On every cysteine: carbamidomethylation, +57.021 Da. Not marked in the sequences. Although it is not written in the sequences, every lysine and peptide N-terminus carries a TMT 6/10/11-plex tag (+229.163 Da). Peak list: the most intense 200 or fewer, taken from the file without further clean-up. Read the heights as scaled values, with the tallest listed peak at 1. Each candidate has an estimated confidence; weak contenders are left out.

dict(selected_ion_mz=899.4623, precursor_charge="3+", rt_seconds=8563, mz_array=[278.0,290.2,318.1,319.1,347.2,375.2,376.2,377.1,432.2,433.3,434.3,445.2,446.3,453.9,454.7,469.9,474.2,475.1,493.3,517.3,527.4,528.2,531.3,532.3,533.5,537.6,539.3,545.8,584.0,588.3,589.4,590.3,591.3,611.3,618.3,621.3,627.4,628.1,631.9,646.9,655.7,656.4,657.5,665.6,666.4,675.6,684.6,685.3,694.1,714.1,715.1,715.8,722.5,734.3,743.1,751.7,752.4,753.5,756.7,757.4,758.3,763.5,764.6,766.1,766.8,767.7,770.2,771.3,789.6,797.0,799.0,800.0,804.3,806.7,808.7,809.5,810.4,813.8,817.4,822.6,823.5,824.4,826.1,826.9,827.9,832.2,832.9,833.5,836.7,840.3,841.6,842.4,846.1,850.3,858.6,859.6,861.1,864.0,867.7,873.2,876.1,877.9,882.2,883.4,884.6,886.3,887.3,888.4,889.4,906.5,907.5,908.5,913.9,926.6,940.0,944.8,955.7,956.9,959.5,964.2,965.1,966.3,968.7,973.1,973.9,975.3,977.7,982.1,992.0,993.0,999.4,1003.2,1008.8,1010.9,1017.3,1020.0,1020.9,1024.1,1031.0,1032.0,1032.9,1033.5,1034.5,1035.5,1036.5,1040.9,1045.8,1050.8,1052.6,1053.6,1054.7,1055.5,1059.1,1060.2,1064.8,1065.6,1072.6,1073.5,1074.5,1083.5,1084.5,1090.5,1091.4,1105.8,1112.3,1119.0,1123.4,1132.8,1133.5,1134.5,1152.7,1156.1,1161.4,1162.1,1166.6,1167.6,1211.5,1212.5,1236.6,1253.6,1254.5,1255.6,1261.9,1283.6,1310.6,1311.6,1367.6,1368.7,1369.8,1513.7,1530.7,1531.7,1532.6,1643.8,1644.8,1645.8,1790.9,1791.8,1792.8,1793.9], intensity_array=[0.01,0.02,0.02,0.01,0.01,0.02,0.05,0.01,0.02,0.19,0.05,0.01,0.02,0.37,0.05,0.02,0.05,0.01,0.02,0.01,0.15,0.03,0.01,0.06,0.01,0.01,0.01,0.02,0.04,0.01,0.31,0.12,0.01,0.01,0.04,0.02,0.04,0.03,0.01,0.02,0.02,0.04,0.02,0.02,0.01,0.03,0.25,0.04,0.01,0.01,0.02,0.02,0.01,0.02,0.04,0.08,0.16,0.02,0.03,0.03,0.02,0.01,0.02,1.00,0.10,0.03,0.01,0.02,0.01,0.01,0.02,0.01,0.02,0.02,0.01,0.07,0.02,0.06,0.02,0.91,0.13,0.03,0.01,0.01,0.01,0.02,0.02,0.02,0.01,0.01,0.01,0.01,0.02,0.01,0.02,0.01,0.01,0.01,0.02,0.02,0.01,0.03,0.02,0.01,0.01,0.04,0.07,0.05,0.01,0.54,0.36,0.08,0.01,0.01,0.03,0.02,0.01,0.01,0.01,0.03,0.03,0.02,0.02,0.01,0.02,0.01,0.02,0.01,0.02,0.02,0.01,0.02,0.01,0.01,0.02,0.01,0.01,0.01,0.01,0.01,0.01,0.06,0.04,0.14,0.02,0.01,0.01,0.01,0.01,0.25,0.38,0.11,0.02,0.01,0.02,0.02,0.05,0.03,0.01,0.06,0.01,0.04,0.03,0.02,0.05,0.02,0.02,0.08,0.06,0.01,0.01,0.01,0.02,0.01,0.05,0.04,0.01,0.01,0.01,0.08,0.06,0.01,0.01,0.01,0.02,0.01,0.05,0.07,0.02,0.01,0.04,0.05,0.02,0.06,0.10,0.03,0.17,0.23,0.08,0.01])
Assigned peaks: 376.2 y1+; 433.3 y2+; 532.3 y3+; 589.4 y4+; 752.4 y5+; 809.5 y6+; 906.5 y7+; 453.9 y7++; 1053.6 y8+; 527.4 y8++; 1166.6 y9+; 992.0 y17++; 1033.5 b8+; 1090.5 b9+; 1253.6 b10+; 1310.6 b11+; 1367.6 b12+; 684.6 b12++; 1530.7 b13+; 766.1 b13++; 1643.8 b14+; 822.6 b14++; 1790.9 b15+; 1054.7 b18++; 1132.8 b20++; 1035.5 y8-H2O+; 377.1 y1+ 13C; 434.3 y2+ 13C; 533.5 y3+ 13C; 590.3 y4+ 13C; 810.4 y6+ 13C; 907.5 y7+ 13C; 1034.5 b8+ 13C; 1167.6 y9+ 13C; 1254.5 b10+ 13C; 1311.6 b11+ 13C; 1791.8 b15+ 13C
Match: LGEQGGDFGYGGYLFPGYGVGK (0.99)
Mods: only the fixed ones | Formula: C121[13C]8H184N26[15N]2O35 | Theoretical neutral mass: 2695.3688 Da | Error: -1.4 ppm | Bond coverage: 15 of 21 | Source protein: RNA-binding protein MEX3A (MEX3A, A1L020) | Protein positions: 356-377 | Organism: Homo sapiens | Stretches of unproven order: L1-G5, G6-F8

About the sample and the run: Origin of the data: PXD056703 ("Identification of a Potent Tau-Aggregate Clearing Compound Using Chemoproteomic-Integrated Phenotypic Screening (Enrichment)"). Sample: Homo sapiens. Sample details: strain: SH-SY5Y; material: cell lysate; extract: streptavidin enrichment of probe-labelled proteins. The peptides result from digestion with trypsin. The instrument in this experiment was Orbitrap Fusion Lumos; ions were fragmented by CID. Low-resolution MS/MS; allow 0.5 m/z on fragment masses.